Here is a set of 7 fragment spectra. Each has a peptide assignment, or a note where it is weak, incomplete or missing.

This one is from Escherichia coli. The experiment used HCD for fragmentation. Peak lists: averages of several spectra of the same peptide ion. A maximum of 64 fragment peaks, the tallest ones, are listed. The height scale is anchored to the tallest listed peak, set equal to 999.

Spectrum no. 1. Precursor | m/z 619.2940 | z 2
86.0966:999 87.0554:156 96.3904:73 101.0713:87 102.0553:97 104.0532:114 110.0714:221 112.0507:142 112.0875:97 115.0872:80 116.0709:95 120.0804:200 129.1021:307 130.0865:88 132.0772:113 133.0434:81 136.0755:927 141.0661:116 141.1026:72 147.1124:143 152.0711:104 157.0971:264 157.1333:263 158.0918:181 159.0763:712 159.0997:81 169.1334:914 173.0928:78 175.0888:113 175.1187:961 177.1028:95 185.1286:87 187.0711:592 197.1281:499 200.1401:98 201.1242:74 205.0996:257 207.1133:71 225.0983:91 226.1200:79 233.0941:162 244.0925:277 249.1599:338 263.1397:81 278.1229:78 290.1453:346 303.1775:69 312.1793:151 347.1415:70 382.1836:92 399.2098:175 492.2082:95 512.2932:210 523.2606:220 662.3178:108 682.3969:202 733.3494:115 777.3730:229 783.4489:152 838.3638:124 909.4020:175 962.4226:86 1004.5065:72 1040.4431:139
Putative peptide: DAGY[Trioxidation]TAVISHR
Posterior probability: 99%
Could also be: none
PTMs: trioxidation on Y4
Ions assigned:
ion	m/z
y1	175.1187
y2	312.1793
y3	399.2098
y4	512.2932
y6	682.3969
y7	783.4489
b2	187.0711
b3	244.0925
y1-17	158.0918
y3-17	382.1836
a2	159.0763
int TA	173.0928
int IS	201.1242
int SH	225.0983
imm L/I	86.0966
imm H	110.0714
imm R-17	112.0875
imm Y	136.0755

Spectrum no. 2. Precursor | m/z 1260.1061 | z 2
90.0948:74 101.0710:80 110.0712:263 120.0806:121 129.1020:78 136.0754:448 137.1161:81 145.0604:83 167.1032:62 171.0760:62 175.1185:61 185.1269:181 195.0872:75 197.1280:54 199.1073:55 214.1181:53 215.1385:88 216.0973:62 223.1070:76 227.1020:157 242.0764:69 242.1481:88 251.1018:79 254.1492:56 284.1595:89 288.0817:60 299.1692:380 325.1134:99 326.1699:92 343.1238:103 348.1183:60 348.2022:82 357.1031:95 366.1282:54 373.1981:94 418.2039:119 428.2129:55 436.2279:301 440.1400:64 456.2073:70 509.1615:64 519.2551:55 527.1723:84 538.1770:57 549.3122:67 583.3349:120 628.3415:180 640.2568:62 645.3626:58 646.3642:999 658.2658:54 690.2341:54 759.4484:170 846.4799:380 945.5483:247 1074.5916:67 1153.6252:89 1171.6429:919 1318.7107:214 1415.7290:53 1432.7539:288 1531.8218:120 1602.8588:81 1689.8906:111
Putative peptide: YSDN[Deamidated]GSTLSAVN[Deamidated]FPEVSLPLHGGR
Posterior probability: 55%
Could also be: none
Ions assigned:
ion	m/z
y1	175.1185
b2	251.1018
b3	366.1282
b5	538.1770
y12-17^2+	646.3642
b3-18	348.1183
a2	223.1070
int DN[Deamidated]G	288.0817
int PEV	326.1699
int PLH	348.2022
imm H	110.0712
imm F	120.0806
imm Y	136.0754

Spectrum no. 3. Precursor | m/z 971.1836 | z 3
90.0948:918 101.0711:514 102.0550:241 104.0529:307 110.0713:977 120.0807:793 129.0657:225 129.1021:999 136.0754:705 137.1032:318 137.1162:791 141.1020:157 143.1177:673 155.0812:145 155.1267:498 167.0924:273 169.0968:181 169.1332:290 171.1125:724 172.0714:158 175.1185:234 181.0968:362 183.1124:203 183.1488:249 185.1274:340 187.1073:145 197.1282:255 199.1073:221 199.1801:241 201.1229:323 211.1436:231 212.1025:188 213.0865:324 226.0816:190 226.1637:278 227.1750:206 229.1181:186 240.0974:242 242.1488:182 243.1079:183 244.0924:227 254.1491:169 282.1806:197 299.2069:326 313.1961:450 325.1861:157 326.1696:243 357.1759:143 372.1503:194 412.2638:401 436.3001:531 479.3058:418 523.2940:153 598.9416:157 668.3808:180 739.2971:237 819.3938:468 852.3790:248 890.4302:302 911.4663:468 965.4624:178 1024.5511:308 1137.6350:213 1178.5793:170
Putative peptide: GLGVSGEAEGHALLLGNQALLNEQQVGTK[Label:13C(6)15N(2)]
Posterior probability: 90%
Could also be: none
PTMs: a heavy SILAC label on K29
Ions assigned:
ion	m/z
y1	155.1267
y3	313.1961
y4	412.2638
y6	668.3808
y8	911.4663
y9	1024.5511
y10	1137.6350
b2	171.1125
b13	1178.5793
y1-18	137.1162
y5-17	523.2940
a2	143.1177
int LNE	357.1759
int NEQ	372.1503
imm Q	101.0711
imm E	102.0550
imm H	110.0713

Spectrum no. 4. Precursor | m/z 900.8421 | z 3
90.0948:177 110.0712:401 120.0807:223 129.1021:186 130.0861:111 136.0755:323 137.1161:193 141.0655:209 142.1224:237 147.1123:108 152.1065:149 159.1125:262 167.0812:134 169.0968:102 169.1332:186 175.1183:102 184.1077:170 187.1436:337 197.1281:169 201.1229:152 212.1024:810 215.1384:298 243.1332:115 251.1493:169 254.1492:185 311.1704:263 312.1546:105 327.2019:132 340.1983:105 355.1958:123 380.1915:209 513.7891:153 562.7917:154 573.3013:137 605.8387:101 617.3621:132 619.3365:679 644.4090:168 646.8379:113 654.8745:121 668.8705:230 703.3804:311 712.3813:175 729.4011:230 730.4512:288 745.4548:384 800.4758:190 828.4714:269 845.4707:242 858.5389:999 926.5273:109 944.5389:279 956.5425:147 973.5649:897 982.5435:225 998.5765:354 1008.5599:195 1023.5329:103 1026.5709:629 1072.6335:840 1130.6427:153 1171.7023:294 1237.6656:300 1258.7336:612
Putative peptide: LTGM[Oxidation]A[Trimethyl]FRVPTPNVSVVDLTVRLEK
Posterior probability: 90%
Could also be: none
PTMs: oxidation on M4 and trimethylation on A5
Ions assigned:
ion	m/z
y1	147.1123
y5	644.4090
y6	745.4548
y7	858.5389
y8	973.5649
y9	1072.6335
y10	1171.7023
y11	1258.7336
b2	215.1384
y1-18	129.1021
y1-17	130.0861
y8-17	956.5425
b2-18	197.1281
b3-18	254.1492
b4-64	355.1958
a2	187.1436
int PNV	311.1704
imm F	120.0807

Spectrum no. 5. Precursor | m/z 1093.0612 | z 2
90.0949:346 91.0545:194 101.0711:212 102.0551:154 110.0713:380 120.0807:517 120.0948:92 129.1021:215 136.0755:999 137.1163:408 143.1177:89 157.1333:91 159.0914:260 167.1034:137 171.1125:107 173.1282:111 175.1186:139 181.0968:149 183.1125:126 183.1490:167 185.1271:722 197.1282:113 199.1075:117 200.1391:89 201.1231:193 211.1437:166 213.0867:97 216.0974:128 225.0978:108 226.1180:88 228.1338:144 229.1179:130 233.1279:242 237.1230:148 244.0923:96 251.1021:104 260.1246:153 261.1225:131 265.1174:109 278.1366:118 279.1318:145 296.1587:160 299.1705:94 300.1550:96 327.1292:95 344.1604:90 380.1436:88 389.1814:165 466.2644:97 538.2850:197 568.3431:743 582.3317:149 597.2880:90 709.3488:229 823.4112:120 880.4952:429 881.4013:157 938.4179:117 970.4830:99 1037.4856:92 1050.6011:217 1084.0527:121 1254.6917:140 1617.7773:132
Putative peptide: ER[Label:13C(6)15N(4)]IEGVEFFAVNTDAQALR[Label:13C(6)15N(4)]
Posterior probability: 90%
Could also be: none
PTMs: a heavy SILAC label on R2 and a heavy SILAC label on R19
Ions assigned:
ion	m/z
y1	185.1271
y5	568.3431
b2	296.1587
b4	538.2850
b7	823.4112
b8	970.4830
b14	1617.7773
b2-17	279.1318
a1	102.0551
parent-18^2+	1084.0527
int IEG	300.1550
int R[Label:13C(6)15N(4)]IEG	466.2644
imm Q	101.0711
imm F	120.0807

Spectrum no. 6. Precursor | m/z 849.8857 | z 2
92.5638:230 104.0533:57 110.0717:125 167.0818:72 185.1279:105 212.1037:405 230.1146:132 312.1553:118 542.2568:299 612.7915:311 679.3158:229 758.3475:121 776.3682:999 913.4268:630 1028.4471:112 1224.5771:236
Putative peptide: GTAMNPVDHPHGGGEGR[Label:13C(6)15N(4)]
Posterior probability: 99%
Could also be: none
PTMs: a heavy SILAC label on R17
Ions assigned:
ion	m/z
y1	185.1279
y6	542.2568
y7	679.3158
y8	776.3682
y9	913.4268
y10	1028.4471
y12	1224.5771
y12^2+	612.7915
b3	230.1146
b3-18	212.1037
int PVD	312.1553
imm M	104.0533
imm H	110.0717

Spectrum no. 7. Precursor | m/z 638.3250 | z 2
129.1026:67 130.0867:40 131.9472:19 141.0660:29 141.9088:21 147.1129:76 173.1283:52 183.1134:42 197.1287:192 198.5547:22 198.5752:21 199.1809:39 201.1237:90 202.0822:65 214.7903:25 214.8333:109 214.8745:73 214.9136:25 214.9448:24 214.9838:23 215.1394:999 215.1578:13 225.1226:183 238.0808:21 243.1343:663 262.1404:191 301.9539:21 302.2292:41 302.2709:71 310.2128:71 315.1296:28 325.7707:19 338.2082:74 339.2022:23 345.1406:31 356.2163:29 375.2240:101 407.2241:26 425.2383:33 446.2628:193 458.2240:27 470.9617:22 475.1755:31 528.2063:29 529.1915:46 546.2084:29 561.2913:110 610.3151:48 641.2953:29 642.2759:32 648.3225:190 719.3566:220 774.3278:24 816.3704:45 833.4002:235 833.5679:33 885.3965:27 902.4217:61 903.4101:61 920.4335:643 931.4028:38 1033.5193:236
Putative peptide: ELISNASDAA[Trimethyl]DK
Posterior probability: 99%
Could also be: none
PTMs: trimethylation on A10
Ions assigned:
ion	m/z
y1	147.1129
y2	262.1404
y3	375.2240
y4	446.2628
y5	561.2913
y6	648.3225
y7	719.3566
y8	833.4002
y9	920.4335
y10	1033.5193
b2	243.1343
b3	356.2163
y1-18	129.1026
y1-17	130.0867
y8-17	816.3704
y9-18	902.4217
y9-17	903.4101
b2-18	225.1226
b3-18	338.2082
b4-18	425.2383
b6-18	610.3151
a2	215.1394
int IS-28	173.1283
int IS-18	183.1134
int IS	201.1237
int SN	202.0822
int ASDA	345.1406